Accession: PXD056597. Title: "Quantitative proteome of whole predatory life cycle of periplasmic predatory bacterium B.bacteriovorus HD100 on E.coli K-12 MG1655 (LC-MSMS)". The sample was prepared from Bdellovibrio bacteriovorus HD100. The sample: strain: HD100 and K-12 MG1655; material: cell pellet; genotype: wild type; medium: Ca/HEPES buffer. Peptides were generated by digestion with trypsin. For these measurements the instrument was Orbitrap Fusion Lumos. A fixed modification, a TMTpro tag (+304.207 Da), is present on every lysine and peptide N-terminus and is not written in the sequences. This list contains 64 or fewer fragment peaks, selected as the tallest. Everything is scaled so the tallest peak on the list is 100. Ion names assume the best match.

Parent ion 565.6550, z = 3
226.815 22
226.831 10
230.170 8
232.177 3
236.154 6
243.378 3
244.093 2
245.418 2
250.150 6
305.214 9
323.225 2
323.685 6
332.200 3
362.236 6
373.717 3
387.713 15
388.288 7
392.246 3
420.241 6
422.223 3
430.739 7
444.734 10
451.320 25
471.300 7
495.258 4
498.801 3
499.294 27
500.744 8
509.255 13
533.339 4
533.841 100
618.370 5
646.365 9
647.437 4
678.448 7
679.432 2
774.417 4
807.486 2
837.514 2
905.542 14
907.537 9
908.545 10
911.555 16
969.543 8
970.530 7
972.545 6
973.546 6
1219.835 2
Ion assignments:
y1 +K: 451.320
y3 +LN: 678.448
y4 +E: 807.486
b1 +G: 362.236
b2 +H: 499.294
b2(2+): 250.150
b3 +F: 646.365
b3(2+): 323.685
b4 +Q: 774.417
b4(2+): 387.713
b5(2+) +N: 444.734
b6(2+) +E: 509.255
b6-NH3(2+): 500.744
a2: 471.300
a3: 618.370
whole tag: 305.214
Potential peptides:
1) GHFQNELNK	firm, 99%
Calculated mass: 1693.9397 Da
Precursor mass error: +2.0 ppm
Matched intensity: 35%
Protein match: DUF3703 domain-containing protein (Bd2780, Q6MJJ7)
Order not fixed by the main ion series: L7-N8